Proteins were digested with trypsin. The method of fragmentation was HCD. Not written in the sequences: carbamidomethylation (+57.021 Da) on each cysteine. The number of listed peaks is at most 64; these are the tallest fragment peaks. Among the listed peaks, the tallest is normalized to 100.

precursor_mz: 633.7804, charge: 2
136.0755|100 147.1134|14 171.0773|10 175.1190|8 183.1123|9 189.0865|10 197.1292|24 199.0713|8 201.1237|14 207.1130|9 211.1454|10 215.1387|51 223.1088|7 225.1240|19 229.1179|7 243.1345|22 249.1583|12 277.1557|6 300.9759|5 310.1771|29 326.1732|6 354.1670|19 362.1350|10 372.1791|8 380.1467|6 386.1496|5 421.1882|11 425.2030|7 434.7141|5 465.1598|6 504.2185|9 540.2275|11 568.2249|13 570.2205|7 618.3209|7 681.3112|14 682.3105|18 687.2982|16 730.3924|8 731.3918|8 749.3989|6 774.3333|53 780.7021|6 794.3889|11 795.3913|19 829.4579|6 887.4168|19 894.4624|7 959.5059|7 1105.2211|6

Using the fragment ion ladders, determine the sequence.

Neutral mass 1265.546 Da (precursor m/z 633.7804, 2+).

For the y series, read from the C-terminus and start from water plus a proton (19.018):
y1 147.1134: +128.0956 = K
y2 310.1771: +163.0637 = Y
y3 425.2030: +115.0259 = D
y4 540.2275: +115.0245 = D
y5 687.2982: +147.0707 = F
y6 774.3333: +87.0351 = S
y7 887.4168: +113.0835 = L/I
Mass difference, last y ion to MH+: 379.14 = unidentified residues

The steps fix [379.14 Da]LSFDDYK, where a mass stands for residues that they leave open. L is written for L/I.

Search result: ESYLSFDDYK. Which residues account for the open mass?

ESY accounts for the 379.14 gap (calc. 379.138).
Total: 1265.545 Da calculated, 1265.546 Da from the precursor.

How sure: 0.99
Matched peaks: y1 147.1134 | y2 310.1771 | y3 425.2030 | y4 540.2275 | y5 687.2982 | y6 774.3333 | y7 887.4168 | b3 380.1467 | b2-H2O 199.0713 | b3-H2O 362.1350 | a2 189.0865 | internal SFDD 465.1598 | imm(Y) 136.0755